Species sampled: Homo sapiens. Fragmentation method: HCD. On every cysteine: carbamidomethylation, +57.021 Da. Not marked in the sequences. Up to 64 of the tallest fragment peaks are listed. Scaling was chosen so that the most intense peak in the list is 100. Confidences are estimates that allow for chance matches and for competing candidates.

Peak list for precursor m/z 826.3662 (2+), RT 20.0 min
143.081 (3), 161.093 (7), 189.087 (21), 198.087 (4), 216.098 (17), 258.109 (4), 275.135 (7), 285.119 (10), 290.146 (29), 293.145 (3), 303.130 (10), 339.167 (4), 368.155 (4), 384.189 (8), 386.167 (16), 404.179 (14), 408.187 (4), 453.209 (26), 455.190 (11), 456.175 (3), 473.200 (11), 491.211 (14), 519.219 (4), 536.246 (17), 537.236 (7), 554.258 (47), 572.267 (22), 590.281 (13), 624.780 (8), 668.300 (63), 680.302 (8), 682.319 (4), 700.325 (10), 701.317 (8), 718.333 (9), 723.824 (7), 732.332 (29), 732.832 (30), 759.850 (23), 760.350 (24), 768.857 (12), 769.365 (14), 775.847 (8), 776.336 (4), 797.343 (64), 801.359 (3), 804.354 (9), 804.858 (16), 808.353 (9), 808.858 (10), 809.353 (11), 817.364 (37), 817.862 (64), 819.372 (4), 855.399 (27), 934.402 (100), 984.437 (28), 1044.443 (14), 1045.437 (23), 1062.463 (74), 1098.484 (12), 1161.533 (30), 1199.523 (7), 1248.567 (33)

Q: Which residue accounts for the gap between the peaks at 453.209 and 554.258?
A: Gap 101.049: threonine (T), residue mass 101.048.

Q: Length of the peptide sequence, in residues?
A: It has 14 residues.

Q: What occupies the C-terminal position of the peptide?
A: Aspartate (D)

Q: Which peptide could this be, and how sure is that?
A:
1. TSSQSVQHENTYRD, 0.99

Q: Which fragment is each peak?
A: 161.09 = a2; 189.09 = b2; 198.09 = int SQ-H2O; 216.10 = int SQ; 258.11 = b3-H2O; 285.12 = int SSQ-H2O; 290.15 = y2; 303.13 = int SSQ; 386.17 = b4-H2O; 404.18 = b4; 453.21 = y3; 473.20 = b5-H2O; 491.21 = b5; 536.25 = y4-H2O; 537.24 = y4-NH3; 554.26 = y4; 572.27 = b6-H2O; 590.28 = b6; 624.78 = y10++; 668.30 = y5; 680.30 = y11-NH3++; 700.33 = b7-H2O; 701.32 = b7-NH3; 718.33 = b7; 723.82 = y12-NH3++; 732.33 = y12++; 732.83 = y12++ iso1; 759.85 = b13++; 760.35 = b13++ iso1; 775.85 = y13++; 797.34 = y6; 817.36 = p-H2O++; 817.86 = p-NH3++; 855.40 = b8; 934.40 = y7; 984.44 = b9; 1044.44 = y8-H2O; 1045.44 = y8-NH3; 1062.46 = y8; 1098.48 = b10; 1161.53 = y9; 1199.52 = b11; 1248.57 = y10